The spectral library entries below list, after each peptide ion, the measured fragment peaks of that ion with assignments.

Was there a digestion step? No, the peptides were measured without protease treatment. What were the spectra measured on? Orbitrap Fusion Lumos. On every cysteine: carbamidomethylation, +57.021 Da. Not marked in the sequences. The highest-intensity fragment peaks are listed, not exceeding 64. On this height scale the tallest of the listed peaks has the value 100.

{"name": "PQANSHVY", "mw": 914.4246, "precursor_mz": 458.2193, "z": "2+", "peakList": {"110.071": [19, "immonium H"],"115.086": 10,"120.080": 3,"129.102": 12,"136.075": [5, "immonium Y"],"140.118": 2,"165.054": 2,"182.081": [6, "y1"],"197.102": [2, "int. SH-CO"],"198.123": [8, "a2"],"225.097": [3, "int. SH"],"226.118": [17, "b2"],"237.133": [3, "int. HV"],"243.153": 3,"281.149": [8, "y2"],"295.144": 2,"297.154": [5, "b3"],"309.141": [5, "b6-H2O^2"],"324.165": [2, "int. SHV"],"335.655": 2,"339.139": [3, "int. NSH"],"376.687": 4,"382.183": 6,"392.165": 2,"410.177": [12, "int. ANSH"],"411.197": [2, "b4"],"418.207": [7, "y3"],"438.207": [4, "int. NSHV"],"480.218": [5, "b5-H2O"],"481.204": [3, "b5-NH3"],"481.249": 6,"493.211": 4,"498.229": [10, "b5"],"503.198": 2,"505.239": [3, "y4"],"509.245": 16,"520.225": 3,"521.208": 7,"533.246": 2,"538.234": 7,"590.265": 14,"597.242": 3,"600.250": 3,"607.295": [94, "a6"],"609.309": 3,"617.277": [8, "b6-H2O"],"618.267": [16, "b6-NH3"],"619.283": [5, "y5"],"620.275": 5,"635.287": [100, "b6"],"637.302": 4,"670.304": 2,"690.319": [25, "y6"],"706.359": [7, "a7"],"717.327": [3, "b7-NH3"],"734.353": [10, "b7"],"737.353": 2,"800.360": [5, "y7-H2O"],"801.352": [19, "y7-NH3"],"804.472": 2,"818.375": [15, "y7"],"898.402": 8,"915.426": [19, "prec"],"915.492": 3}}
Assignment confidence: 99%

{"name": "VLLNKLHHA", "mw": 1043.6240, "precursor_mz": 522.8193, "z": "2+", "peakList": {"110.071": [9, "immonium H"],"120.081": 3,"129.102": 16,"132.102": 2,"185.165": [32, "a2"],"199.180": 2,"203.139": 2,"209.103": [2, "y2-H2O"],"213.160": [24, "b2"],"226.155": 2,"227.113": [19, "y2"],"228.134": [2, "int. LN"],"243.145": [2, "int. NK"],"275.125": [2, "int. HH"],"326.242": [3, "b3"],"364.172": [12, "y3"],"381.224": 2,"406.237": 3,"408.231": [2, "y7-NH3^2"],"413.198": 2,"428.760": 2,"443.724": 3,"448.717": 3,"457.722": 3,"477.256": [8, "y4"],"491.271": 5,"493.287": [4, "int. NKLH"],"514.265": 2,"561.329": 3,"578.378": 2,"605.352": [10, "y5"],"606.372": 8,"613.309": 2,"630.344": 6,"663.456": [2, "b6-H2O"],"674.409": 2,"681.464": [5, "b6"],"702.363": [2, "y6-NH3"],"715.435": 3,"719.393": [42, "y6"],"719.455": 3,"742.355": 2,"743.430": 9,"761.443": 2,"790.529": [6, "a7"],"801.500": [2, "b7-NH3"],"811.465": 2,"814.469": 3,"815.461": 4,"818.524": [14, "b7"],"828.516": 3,"832.478": [100, "y7"],"874.524": 4,"914.437": 2,"927.589": [11, "a8"],"928.533": [3, "y8-NH3"],"945.561": [50, "y8"],"955.581": [7, "b8"],"973.592": 11,"1009.591": 3,"1026.602": 6,"1044.629": [85, "prec"],"1137.657": 2,"1175.700": 2}}
Assignment confidence: 99%

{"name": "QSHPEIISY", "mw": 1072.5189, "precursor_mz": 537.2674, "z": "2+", "peakList": {"101.071": [8, "a1"],"110.071": [6, "immonium H"],"120.080": 11,"129.102": 44,"136.075": [48, "immonium Y"],"143.117": 4,"165.054": 31,"166.086": 10,"173.128": [13, "int. IS-CO"],"182.081": [98, "y1"],"201.123": [9, "int. IS"],"207.112": 5,"223.107": 16,"247.107": 6,"251.102": [8, "y2-H2O"],"253.117": 9,"269.112": [83, "y2"],"292.128": 14,"294.116": 9,"310.114": 5,"310.139": 4,"310.175": 6,"335.145": [19, "b3-H2O"],"336.128": [6, "b3-NH3"],"340.185": [8, "int. PEI"],"353.155": [27, "b3"],"463.272": 5,"552.240": 11,"561.239": [7, "b5-H2O"],"562.223": [12, "b5-NH3"],"579.250": [28, "b5"],"585.215": 12,"590.328": 6,"647.313": 12,"662.349": 5,"663.352": 15,"664.346": 26,"665.327": 14,"674.323": [21, "b6-H2O"],"675.306": [24, "b6-NH3"],"692.334": [100, "b6"],"734.424": 12,"762.422": 15,"764.397": 8,"777.424": [19, "a7"],"779.366": 5,"787.408": [19, "b7-H2O"],"788.395": [17, "b7-NH3"],"805.418": [62, "b7"],"810.433": 6,"831.482": 10,"856.428": 9,"857.408": 15,"864.457": [7, "a8"],"874.437": [36, "b8-H2O"],"891.476": 5,"892.452": [20, "b8"],"984.389": 4,"1002.402": 25,"1055.429": 7,"1055.539": 5,"1072.654": 13,"1073.438": 49,"1073.569": 13}}
Assignment confidence: 99%

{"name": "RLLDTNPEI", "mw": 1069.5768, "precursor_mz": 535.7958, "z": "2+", "peakList": {"120.080": 2,"129.102": 3,"132.102": [4, "y1"],"136.075": 2,"199.107": [8, "int. PE-CO"],"203.121": 1,"227.102": [15, "int. PE"],"243.133": [1, "y2-H2O"],"340.185": [5, "y3-H2O"],"344.180": 1,"357.199": [1, "b6^2"],"358.196": [11, "y3"],"383.274": [2, "b3"],"463.122": 1,"465.136": 1,"498.301": [7, "b4"],"581.338": [4, "b5-H2O"],"599.349": [7, "b5"],"616.375": 3,"668.370": 3,"669.365": 2,"685.397": [9, "a6"],"695.382": [4, "b6-H2O"],"696.364": [5, "b6-NH3"],"713.391": [100, "b6"],"715.376": 1,"727.343": 2,"810.443": [2, "b7"],"893.246": 1,"894.464": 2,"911.492": [5, "a8"],"922.457": [7, "b8-NH3"],"939.486": [19, "b8"],"1035.542": 2,"1053.555": 3,"1145.676": 2,"1258.757": 2,"1386.816": 2}}
Assignment confidence: 99%

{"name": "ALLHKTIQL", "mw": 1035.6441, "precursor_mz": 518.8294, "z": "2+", "peakList": {"110.071": [12, "immonium H"],"129.102": 26,"132.102": [11, "y1"],"143.118": 9,"157.133": [51, "a2"],"173.128": 35,"185.128": [38, "b2"],"197.128": 8,"201.123": 12,"219.134": 8,"229.118": 6,"242.149": [28, "y2-H2O"],"243.133": [23, "y2-NH3"],"251.149": [11, "int. LH"],"260.160": [12, "y2"],"263.069": 6,"266.160": [11, "int. HK"],"361.241": 6,"385.254": 6,"407.274": [6, "a4"],"435.270": [15, "b4"],"480.292": [12, "int. LHKT"],"563.367": [11, "b5"],"573.321": 24,"576.299": 5,"591.322": 8,"593.376": 9,"602.385": [26, "y5"],"608.348": 12,"646.405": [12, "b6-H2O"],"664.411": [18, "b6"],"676.412": 12,"688.342": 7,"689.386": 9,"690.378": 6,"704.408": 9,"721.433": [12, "y6-H2O"],"722.420": [19, "y6-NH3"],"739.444": [100, "y6"],"747.447": 13,"749.503": [21, "a7"],"757.433": 23,"759.487": [20, "b7-H2O"],"772.413": 6,"775.443": 52,"777.497": [17, "b7"],"790.427": 9,"794.521": 17,"835.384": 26,"835.501": [23, "y7-NH3"],"842.520": 8,"852.528": [94, "y7"],"860.531": 18,"888.525": [13, "b8-NH3"],"905.559": [23, "b8"],"906.546": 7,"923.567": 27,"965.611": [14, "y8"],"1000.521": 5,"1019.622": 20,"1036.568": 9,"1036.648": [83, "prec"],"1270.789": 6,"1398.889": 14}}
Assignment confidence: 99%